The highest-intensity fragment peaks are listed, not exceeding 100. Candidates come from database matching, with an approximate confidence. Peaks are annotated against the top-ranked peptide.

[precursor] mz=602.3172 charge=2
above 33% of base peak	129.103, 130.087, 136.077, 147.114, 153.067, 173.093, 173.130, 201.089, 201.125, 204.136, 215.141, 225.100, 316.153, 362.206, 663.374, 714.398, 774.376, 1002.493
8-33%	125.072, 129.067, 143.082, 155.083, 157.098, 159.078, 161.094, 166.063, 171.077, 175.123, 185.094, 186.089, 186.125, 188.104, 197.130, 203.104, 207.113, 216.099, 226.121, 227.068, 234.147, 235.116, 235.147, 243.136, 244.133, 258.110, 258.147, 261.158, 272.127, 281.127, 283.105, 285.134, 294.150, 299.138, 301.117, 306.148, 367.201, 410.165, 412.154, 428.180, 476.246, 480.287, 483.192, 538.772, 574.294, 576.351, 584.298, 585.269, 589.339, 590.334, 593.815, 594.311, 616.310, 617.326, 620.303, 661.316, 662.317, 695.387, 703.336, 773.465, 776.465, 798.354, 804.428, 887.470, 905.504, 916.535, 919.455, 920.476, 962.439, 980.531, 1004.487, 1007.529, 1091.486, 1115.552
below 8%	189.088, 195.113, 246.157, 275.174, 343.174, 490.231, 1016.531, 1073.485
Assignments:
  147.114 y1
  275.174 y2
  362.206 y3
  663.374 y6
  776.465 y7
  905.504 y8
  171.077 b2
  299.138 b3
  428.180 b4
  129.103 y1-18
  130.087 y1-17
  258.147 y2-17
  1016.531 y9-17
  153.067 b2-18
  281.127 b3-18
  143.082 a2
First choice: [Acetyl]-AGQEISTISQK 0.70

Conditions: Sample source (organism): Bombyx mori. The sample: material: whole animal; time: egg, freshly laid (white); stage: egg. The digesting enzyme was trypsin. Note that the data were acquired on Orbitrap Exploris 480 with HCD fragmentation.